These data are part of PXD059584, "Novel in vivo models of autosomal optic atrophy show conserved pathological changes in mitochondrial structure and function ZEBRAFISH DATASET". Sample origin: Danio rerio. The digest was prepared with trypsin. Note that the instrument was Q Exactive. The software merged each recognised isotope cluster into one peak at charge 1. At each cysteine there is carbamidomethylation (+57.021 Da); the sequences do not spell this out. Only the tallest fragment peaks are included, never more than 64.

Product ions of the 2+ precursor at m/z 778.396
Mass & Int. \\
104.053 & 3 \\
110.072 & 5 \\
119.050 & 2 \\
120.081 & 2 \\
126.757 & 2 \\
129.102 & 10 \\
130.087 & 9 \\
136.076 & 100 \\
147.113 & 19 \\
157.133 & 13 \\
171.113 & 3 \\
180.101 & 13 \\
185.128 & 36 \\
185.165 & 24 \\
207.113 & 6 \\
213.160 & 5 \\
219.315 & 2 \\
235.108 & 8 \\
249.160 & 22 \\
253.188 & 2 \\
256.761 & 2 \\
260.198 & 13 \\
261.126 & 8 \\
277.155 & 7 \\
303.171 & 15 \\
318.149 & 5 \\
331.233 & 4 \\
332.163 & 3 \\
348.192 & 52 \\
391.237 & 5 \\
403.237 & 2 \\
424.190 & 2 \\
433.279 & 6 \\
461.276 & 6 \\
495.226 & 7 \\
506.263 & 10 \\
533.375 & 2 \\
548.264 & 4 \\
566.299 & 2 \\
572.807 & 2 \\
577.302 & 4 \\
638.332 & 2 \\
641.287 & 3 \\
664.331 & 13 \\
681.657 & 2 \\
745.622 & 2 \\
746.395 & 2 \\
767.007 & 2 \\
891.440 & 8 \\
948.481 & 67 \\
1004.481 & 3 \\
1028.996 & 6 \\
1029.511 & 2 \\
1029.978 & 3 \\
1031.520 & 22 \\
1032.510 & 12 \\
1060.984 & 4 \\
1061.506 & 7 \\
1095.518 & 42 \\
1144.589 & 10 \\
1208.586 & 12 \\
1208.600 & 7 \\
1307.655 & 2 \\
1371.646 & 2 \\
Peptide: IAYLM[+15.9949]GLNSADMLK (99%)
Mods: oxidation on M5 | Monoisotopic mass: 1554.7786 Da | Bonds covered: 10 of 13 | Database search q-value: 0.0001
What each peak is: imm M 104.05, y1-H2O 129.10, y1-NH3 130.09, imm Y 136.08, y1 147.11, a2 157.13, int. GL 171.11, b2 185.13, int. AY-CO 207.11, int. AY 235.11, int. YL-CO 249.16, y2 260.20, int. LM[+15.9949] 261.13, int. YL 277.16, int. LM[+15.9949]G 318.15, b3 348.19, y3 391.24, int. YLM[+15.9949] 424.19, a4 433.28, b4 461.28, int. AYLM[+15.9949] 495.23, y4 506.26, y10++ 548.26, y5 577.30, y6 664.33, precursor-CH4SO++ 746.40, y9 948.48, y10-CH4SO 1031.52, b10-H2O 1032.51, y10 1095.52, y11 1208.60